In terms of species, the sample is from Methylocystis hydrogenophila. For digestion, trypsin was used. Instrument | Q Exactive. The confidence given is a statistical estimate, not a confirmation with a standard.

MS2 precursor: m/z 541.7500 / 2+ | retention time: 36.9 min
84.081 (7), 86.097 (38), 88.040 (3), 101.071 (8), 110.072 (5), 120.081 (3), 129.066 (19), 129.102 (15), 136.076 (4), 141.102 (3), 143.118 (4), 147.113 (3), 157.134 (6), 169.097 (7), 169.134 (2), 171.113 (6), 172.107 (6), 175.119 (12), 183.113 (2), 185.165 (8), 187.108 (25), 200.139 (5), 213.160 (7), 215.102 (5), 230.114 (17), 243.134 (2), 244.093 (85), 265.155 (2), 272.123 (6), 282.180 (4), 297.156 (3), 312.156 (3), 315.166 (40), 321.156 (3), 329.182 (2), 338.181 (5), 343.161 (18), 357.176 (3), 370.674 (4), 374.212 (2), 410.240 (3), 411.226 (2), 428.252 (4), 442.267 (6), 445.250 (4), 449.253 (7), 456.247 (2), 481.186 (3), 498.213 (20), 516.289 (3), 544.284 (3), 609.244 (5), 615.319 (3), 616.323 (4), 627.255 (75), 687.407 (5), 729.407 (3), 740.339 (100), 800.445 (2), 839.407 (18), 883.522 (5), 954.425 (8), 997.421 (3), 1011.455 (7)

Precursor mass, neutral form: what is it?
Neutral mass = 2 × (m/z − 1.00728) = 1081.485 Da.

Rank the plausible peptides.
AGDVIEC[Carbamidomethyl]YR
Est. probability: 99%

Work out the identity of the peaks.
175.119 = y1 +R; 338.181 = y2 +Y; 498.213 = y3 +C[Carbamidomethyl]; 627.255 = y4 +E; 740.339 = y5 +I; 370.674 = y5^2; 839.407 = y6 +V; 1011.455 = y8 +GD; 129.066 = b2 +AG; 244.093 = b3 +D; 343.161 = b4 +V; 456.247 = b5 +I; 321.156 = y2-NH3; 481.186 = y3-NH3; 609.244 = y4-H2O; 101.071 = a2; 315.166 = a4; 428.252 = a5; 185.165 = int(VI-CO); 187.108 = int(DV-CO); 213.160 = int(VI); 215.102 = int(DV); 243.134 = int(IE); 272.123 = int(GDV); 86.097 = imm L/I; 88.040 = imm D; 136.076 = imm Y
Probable second peptide in the scan: VAADHEATSDLAAAAGR, charge 3, m/z 542.60; its peaks: 171.113 = b2; 357.176 = b4; 374.212 = y4; 445.250 = y5; 516.289 = y6; 997.421 = b10